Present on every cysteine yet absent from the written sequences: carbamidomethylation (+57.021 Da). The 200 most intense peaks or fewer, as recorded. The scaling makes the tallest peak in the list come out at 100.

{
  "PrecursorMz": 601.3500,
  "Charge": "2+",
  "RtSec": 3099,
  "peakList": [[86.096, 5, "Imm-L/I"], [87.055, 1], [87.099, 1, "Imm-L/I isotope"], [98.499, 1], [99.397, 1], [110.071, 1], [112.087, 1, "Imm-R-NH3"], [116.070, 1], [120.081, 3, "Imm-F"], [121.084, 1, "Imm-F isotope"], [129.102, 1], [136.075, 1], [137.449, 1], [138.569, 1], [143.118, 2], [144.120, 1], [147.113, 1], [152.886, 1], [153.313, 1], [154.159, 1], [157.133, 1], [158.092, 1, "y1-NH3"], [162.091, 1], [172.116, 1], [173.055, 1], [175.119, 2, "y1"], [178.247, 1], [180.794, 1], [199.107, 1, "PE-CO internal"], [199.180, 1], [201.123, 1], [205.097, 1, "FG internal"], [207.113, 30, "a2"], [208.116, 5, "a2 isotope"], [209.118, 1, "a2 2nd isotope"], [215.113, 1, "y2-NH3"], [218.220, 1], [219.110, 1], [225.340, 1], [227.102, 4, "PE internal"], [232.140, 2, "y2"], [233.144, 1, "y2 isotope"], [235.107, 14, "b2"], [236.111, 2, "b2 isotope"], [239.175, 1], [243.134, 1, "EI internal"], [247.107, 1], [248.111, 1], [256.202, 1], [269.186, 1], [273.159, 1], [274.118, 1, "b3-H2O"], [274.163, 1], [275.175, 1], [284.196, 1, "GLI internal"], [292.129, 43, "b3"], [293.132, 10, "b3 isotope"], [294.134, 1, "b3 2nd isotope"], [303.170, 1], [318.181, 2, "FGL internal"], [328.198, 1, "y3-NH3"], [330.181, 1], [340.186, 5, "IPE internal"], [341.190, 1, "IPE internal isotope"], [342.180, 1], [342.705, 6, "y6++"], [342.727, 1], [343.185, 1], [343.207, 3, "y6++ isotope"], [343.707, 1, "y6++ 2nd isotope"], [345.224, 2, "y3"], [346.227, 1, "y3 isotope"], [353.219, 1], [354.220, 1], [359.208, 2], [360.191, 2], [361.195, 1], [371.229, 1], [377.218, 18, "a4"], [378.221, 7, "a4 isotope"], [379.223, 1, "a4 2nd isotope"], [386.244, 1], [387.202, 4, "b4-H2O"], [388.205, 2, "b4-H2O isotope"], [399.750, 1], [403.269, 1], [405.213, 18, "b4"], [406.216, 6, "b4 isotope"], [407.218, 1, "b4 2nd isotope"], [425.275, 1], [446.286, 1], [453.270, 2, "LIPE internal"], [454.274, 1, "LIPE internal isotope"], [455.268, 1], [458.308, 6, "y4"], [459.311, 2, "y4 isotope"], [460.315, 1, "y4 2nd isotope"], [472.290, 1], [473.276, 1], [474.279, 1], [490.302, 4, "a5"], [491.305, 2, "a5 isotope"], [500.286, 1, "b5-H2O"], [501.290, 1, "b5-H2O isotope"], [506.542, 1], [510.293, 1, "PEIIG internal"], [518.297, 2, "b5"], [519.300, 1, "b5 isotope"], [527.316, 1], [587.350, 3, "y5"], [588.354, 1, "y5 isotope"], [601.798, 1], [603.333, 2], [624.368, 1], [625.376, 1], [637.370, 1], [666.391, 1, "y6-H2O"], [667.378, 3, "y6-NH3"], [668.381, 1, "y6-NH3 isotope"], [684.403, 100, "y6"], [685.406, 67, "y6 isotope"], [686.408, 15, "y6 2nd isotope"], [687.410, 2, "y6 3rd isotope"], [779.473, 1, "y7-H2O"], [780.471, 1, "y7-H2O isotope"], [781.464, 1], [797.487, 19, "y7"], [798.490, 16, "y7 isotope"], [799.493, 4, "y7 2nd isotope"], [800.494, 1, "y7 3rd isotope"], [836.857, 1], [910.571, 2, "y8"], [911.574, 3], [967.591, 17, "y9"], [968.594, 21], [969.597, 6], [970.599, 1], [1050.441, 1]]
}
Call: SFGLIPEIIGR (confidence 99%)
Molecular formula: C56H92N14O15; Monoisotopic mass: 1200.6867 Da; Explained intensity: 87%; Protein: ATP-dependent Clp protease ATP-binding subunit ClpX (clpX, A0A0H5B2X5); Protein positions: 290-300; Species: Prevotella intermedia; Neutral mass: 1200.685 Da

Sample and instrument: Sampled organism(s): Prevotella intermedia ATCC 25611 = DSM 20706. Conditions of this sample: strain: ATCC 25611. Protease: trypsin. MS instrument: Orbitrap Fusion Lumos.